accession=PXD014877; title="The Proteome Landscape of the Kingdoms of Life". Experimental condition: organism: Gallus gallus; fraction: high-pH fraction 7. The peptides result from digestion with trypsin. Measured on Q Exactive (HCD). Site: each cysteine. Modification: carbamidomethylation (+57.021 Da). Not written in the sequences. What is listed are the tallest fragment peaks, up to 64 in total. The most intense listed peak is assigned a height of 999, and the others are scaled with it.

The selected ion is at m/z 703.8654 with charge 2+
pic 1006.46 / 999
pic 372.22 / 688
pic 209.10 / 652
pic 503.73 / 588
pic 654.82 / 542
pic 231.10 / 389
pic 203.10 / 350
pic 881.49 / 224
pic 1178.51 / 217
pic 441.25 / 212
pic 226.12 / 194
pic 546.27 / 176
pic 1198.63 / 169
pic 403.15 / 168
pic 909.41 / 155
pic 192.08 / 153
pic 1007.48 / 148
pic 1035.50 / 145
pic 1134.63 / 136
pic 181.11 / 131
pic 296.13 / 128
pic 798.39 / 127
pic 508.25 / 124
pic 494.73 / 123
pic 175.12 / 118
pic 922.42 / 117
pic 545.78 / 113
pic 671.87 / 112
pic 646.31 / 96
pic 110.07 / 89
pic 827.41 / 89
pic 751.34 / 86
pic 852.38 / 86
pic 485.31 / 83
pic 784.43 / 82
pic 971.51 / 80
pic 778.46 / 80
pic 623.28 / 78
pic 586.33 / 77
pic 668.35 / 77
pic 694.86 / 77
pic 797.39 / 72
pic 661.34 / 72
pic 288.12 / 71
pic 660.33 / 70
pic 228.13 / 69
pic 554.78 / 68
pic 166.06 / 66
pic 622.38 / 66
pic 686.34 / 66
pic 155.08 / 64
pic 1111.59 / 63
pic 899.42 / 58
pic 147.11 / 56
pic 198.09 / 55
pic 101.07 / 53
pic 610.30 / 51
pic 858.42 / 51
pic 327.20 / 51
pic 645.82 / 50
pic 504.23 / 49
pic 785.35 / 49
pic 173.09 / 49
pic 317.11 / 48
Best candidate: AHSSM(ox)VGVHLPQK 99%
PTMs: oxidation on M5 | Bond coverage: 7 of 12 | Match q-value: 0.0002
Ions assigned: 101.07 = imm(Q) | 110.07 = imm(H) | 147.11 = y(1) | 181.11 = a(2) | 209.10 = b(2) | 296.13 = b(3) | 372.22 = y(3) | 485.31 = y(4) | 668.35 = y(12)^2+ | 671.87 = precursor-64^2+ | 694.86 = precursor-18^2+ | 778.46 = y(7) | 858.42 = b(9)-64 | 922.42 = b(9) | 971.51 = b(10)-64 | 1035.50 = b(10) | 1111.59 = y(10) | 1134.63 = y(11)-64 | 1198.63 = y(11)
Probable second peptide in the scan: TEGDPGTQDFGER, 2+, precursor 704.80. Ions: 175.12 = y(1) | 231.10 = b(2) | 288.12 = b(3) | 403.15 = b(4) | 508.25 = y(4) | 623.28 = y(5) | 751.34 = y(6) | 852.38 = y(7) | 909.41 = y(8) | 1006.46 = y(9) | 1178.51 = y(11)